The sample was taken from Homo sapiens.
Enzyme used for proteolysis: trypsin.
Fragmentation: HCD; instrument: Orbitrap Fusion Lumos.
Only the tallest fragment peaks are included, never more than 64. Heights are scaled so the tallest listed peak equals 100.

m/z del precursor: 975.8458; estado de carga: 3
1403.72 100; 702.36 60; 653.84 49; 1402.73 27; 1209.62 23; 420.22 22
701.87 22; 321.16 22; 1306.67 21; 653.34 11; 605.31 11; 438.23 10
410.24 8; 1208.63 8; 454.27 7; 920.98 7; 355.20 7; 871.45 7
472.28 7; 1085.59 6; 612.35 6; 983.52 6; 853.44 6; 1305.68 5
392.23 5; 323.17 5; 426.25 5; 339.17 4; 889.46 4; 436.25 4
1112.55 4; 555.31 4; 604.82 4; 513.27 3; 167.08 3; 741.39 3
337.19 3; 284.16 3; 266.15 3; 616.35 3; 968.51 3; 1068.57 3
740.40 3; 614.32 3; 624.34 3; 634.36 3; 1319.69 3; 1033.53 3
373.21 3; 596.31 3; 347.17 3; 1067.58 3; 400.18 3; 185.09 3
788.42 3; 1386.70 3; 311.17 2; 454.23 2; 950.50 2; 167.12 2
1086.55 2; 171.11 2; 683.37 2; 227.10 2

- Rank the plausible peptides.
  AVTTVTQSTPVPGPSVPPPEELQ(deam)VSPGPR 0.95

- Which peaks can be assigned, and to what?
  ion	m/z
y13	1403.72
y13²⁺	702.36
y12²⁺	653.84
y11	1209.62
y12	1306.67
y11²⁺	605.31
PGPSV internal	438.23
b5-H2O	454.27
y18²⁺	920.98
b4-H2O	355.20
b9-H2O	871.45
b5	472.28
b11	1085.59
y6	612.35
y9	983.52
y4	426.25
PGPS internal	339.17
b9	889.46
y10	1112.55
b6-H2O	555.31
y5	513.27
PS-H2O internal	167.08
y7	741.39
PSV internal	284.16
PSV-H2O internal	266.15
b10-H2O	968.51
b11-NH3	1068.57
b14-NH3	1319.69
b4	373.21
y11-H2O²⁺	596.31
b11-H2O	1067.58
PS internal	185.09
b8	788.42
y13-NH3	1386.70
b2	171.11
b7-H2O	683.37
PE internal	227.10

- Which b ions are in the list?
  b2, b4, b5, b8, b9 and b11.

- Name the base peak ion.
  m/z 1403.72 = y13; the last 13 residues (PPPEELQVSPGPR), charge 1+.

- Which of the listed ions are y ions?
  y4, y5, y6, y7, y9, y10, y11, y12, y13 and y18.

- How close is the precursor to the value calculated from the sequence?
  Against the calculated m/z of 975.8450, the error is +0.8 ppm.